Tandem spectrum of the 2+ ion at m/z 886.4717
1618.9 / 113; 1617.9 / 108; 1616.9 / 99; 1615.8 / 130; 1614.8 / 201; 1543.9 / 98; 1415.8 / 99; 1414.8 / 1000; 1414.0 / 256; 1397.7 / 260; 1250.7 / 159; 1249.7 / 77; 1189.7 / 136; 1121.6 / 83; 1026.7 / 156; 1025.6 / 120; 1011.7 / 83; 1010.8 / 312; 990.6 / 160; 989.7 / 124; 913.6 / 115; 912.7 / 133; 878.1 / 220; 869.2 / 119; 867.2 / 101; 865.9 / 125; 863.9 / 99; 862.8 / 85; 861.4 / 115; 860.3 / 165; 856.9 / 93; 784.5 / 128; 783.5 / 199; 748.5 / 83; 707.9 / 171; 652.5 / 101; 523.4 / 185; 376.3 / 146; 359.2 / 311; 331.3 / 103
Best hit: [TMT6plex]-EPQYLEMEFK[TMT6plex]
ID confidence: 99%
Mods: a TMT 6/10/11-plex tag on the N-terminus and a TMT 6/10/11-plex tag on K10
Formula: C76[13C]8H128N14[15N]2O23S
Error: +1.2 ppm
Intensity explained: 33%
Cleavages seen: 7 of 9
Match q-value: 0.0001
Observed mass: 1770.929 Da
Order not shown by the fragments: P2-Y4
Fragment ions: {"331.3": "a1", "359.2": "b1", "376.3": "y1", "523.4": "y2", "652.5": "y3", "783.5": "y4", "784.5": "y4 M+1", "860.3": "b5", "861.4": "b5 M+1", "912.7": "y5", "989.7": "b6", "1025.6": "y6", "1249.7": "b8", "1414.0": "y9"}

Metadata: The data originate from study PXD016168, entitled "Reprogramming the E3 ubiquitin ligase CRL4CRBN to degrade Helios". In terms of species, the sample is from Homo sapiens. Recorded for this sample: run type: fraction series; strain: Jurkat; material: cells; health: T-cell acute lymphoblastic leukemia cell line; time: 4 hours; tmt channels: vehicle (DMSO) x3, ALV1 1 µM, ALV2 1 µM; fraction: 21. Proteins were digested with trypsin. Fragmentation was carried out by CID, with Orbitrap Fusion Lumos as the instrument. The fragment scans are low resolution (about ±0.5 m/z).